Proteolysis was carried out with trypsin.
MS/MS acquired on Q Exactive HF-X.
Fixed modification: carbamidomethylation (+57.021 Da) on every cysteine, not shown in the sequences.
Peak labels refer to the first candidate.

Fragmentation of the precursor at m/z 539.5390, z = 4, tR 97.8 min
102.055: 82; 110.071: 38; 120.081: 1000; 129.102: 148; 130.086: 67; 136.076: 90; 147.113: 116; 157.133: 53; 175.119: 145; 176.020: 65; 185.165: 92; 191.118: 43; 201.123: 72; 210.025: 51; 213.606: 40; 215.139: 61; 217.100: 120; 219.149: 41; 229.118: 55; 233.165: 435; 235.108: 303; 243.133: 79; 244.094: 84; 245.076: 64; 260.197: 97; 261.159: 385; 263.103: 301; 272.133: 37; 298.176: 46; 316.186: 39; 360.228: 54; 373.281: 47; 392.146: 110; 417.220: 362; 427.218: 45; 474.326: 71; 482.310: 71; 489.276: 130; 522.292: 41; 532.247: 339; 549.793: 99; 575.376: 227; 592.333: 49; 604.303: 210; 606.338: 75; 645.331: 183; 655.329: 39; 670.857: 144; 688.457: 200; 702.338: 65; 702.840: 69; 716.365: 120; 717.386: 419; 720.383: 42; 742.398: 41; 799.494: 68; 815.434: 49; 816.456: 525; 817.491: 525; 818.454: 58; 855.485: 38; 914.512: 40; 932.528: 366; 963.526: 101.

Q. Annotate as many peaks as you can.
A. 175.119 y_1 +R, 417.220 y_4 +GAN, 532.247 y_5 +D, 645.331 y_6 +L, 716.365 y_7 +A, 815.434 y_8 +V, 129.102 b_2^2 +KK, 742.398 b_6, 855.485 b_7 +I, 549.793 b_9^2 +NE, 606.338 b_10^2 +L, 670.857 b_11^2 +E, 720.383 b_12^2 +V, 272.133 y_2-NH3, 102.055 Imm-E

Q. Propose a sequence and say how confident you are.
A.
  KKLEQDINELEVALDGANR: 0.99

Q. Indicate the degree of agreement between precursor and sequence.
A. Calc. m/z 539.5393, error -0.5 ppm.

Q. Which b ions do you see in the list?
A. b2, b6, b7, b9, b10, b11 and b12.